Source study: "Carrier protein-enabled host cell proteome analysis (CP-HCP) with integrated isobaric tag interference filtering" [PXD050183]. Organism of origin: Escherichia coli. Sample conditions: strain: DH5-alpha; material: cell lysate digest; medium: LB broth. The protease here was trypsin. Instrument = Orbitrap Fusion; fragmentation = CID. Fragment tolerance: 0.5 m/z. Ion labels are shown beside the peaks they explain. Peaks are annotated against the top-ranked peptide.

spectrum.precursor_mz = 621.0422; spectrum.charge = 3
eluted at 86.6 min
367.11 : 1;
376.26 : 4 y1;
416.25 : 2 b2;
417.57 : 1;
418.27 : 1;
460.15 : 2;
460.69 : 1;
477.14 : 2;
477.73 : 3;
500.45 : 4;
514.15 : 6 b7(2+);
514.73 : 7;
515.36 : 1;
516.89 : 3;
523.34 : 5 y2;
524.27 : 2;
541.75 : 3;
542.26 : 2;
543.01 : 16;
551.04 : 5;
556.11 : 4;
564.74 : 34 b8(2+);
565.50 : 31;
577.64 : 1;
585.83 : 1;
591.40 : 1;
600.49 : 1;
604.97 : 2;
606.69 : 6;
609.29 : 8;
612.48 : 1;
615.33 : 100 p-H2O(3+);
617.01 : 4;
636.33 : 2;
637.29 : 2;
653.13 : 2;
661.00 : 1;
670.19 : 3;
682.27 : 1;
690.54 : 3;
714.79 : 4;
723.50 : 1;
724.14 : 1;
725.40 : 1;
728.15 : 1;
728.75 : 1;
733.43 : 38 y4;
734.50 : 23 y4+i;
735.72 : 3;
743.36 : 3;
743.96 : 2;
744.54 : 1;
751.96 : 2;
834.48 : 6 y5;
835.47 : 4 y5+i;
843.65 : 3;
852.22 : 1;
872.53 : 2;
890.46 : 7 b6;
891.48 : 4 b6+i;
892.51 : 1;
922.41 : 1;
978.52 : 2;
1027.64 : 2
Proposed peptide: [TMT6plex]-ADILTFHTPLFK[TMT6plex] (prob. 99%)
Mods: a TMT 6/10/11-plex tag on the N-terminus and a TMT 6/10/11-plex tag on K12; Calculated mass: 1860.0915 Da; Intensity explained: 59%; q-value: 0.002; Residues whose order the peaks leave open: A1-D2, I3-F6, P9-L10